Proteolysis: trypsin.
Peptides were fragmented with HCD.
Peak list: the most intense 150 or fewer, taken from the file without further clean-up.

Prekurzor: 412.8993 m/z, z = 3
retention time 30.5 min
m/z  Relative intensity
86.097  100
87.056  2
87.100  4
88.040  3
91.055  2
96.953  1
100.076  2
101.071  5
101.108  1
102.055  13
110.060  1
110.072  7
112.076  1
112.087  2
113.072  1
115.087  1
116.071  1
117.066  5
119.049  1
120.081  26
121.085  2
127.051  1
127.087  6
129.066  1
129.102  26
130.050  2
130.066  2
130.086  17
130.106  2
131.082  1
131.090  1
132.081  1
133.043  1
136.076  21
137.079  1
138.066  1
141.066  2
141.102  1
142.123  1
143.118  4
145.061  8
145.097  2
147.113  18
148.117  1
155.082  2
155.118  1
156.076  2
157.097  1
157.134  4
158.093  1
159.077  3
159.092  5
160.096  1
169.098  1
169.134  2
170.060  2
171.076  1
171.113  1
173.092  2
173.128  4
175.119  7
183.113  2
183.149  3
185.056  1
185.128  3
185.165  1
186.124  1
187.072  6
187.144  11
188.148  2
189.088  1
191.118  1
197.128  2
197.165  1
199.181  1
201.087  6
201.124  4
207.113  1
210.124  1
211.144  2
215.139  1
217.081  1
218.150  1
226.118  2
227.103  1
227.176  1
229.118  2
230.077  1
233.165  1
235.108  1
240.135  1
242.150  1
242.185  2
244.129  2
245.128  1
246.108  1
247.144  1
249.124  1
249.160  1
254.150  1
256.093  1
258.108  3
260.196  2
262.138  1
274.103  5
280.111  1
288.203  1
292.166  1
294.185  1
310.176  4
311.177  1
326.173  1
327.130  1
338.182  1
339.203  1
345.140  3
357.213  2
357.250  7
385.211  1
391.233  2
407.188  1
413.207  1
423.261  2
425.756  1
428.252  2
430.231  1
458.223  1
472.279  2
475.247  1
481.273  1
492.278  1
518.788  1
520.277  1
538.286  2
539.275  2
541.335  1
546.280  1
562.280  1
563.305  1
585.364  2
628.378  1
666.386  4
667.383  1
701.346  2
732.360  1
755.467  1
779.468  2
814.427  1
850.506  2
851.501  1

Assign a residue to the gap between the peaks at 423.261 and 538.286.
Peak-to-peak difference 115.025; matches aspartate (D), residue mass 115.027.

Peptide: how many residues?
The peptide is 11 residues long.

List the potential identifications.
ISGEALKDLYK [0.99]

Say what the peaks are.
147.113 y1+ +K, 310.176 y2+ +Y, 423.261 y3+ +L, 538.286 y4+ +D, 666.386 y5+ +K, 779.468 y6+ +L, 850.506 y7+ +A, 425.756 y7++, 518.788 y9++ +GE, 201.124 b2+ +IS, 458.223 b5+ +GEA, 814.427 b8+ +LKD, 129.102 y1-H2O+, 130.086 y1-NH3+, 292.166 y2-H2O+, 520.277 y4-H2O+, 481.273 y8-H2O++, 183.113 b2-H2O+, 240.135 b3-H2O+, 173.128 a2+, 430.231 a5+, 117.066 int(SG-CO), 127.051 int(SG-H2O), 145.061 int(SG), 157.134 int(AL-CO), 159.077 int(GE-CO), 173.092 int(EA-CO), 185.128 int(AL), 187.072 int(GE), 201.087 int(EA), 229.118 int(DL), 242.185 int(LK), 244.129 int(KD), 256.093 int(SGE-H2O), 258.108 int(GEA), 274.103 int(SGE), 345.140 int(SGEA), 357.213 int(LKD), 428.252 int(ALKD), 86.097 Imm-L/I, 88.040 Imm-D, 101.108 Imm-K, 102.055 Imm-E, 136.076 Imm-Y, 87.100 Imm-L/I iso1, 131.090 y1-NH3+ iso1, 137.079 Imm-Y iso1, 148.117 y1+ iso1, 311.177 y2+ iso1

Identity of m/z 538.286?
Ion y4+ is the peak at m/z 538.286: the last 4 residues (DLYK), charge 1+.